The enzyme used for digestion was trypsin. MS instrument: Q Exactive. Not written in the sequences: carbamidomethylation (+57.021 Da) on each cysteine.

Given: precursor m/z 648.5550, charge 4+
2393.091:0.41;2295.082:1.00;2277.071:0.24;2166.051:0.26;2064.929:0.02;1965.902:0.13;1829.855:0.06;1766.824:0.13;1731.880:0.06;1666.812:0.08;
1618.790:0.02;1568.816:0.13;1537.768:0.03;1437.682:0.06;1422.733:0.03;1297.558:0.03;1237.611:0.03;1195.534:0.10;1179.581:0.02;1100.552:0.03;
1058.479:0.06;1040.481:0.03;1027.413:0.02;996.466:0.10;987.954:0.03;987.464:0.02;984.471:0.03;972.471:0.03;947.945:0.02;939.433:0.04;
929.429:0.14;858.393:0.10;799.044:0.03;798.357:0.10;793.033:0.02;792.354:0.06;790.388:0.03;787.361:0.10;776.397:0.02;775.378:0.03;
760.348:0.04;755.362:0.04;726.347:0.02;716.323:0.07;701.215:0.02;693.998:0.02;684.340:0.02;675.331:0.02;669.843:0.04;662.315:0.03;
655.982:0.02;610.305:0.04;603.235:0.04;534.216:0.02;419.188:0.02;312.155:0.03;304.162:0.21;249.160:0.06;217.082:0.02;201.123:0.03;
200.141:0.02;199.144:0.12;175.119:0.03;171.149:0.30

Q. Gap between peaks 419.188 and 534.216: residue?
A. Observed difference: 115.028. Matching residue: aspartate (D). Residue mass: 115.027.

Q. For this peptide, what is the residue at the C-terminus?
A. Arginine [R].

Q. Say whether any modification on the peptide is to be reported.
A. The answer is yes: phosphorylation on S19.

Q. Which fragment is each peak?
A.
- 175.119: y_1
- 304.162: y_2
- 419.188: y_3
- 534.216: y_4
- 701.215: y_5
- 1027.413: y_9
- 798.357: y_21(3+)
- 199.144: b_2
- 603.235: y_5-H3PO4
- 716.323: y_6-H3PO4
- 787.361: y_7-H3PO4
- 858.393: y_8-H3PO4
- 929.429: y_9-H3PO4
- 1058.479: y_10-H3PO4
- 1195.534: y_11-H3PO4
- 662.315: y_12-H3PO4(2+)
- 1766.824: y_16-H3PO4
- 947.945: y_17-H3PO4(2+)
- 2166.051: y_20-H3PO4
- 2295.082: y_21-H3PO4
- 171.149: a_2
- 201.123: int(SL)
- 217.082: int(ES)

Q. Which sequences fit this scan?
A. VVESLAQAEKDKHEAAALS[+79.9663]DDER (almost certain, 99%)

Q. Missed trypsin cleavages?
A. 2 altogether: after K10 and K12.

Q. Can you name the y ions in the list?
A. y1, y2, y3, y4, y5, y9 and y21.

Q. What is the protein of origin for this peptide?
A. Ankyrin-2b isoform X1 (ank2b, A0A6P6PQP8, Carassius auratus), residues 3109 to 3131.

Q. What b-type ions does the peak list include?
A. b2.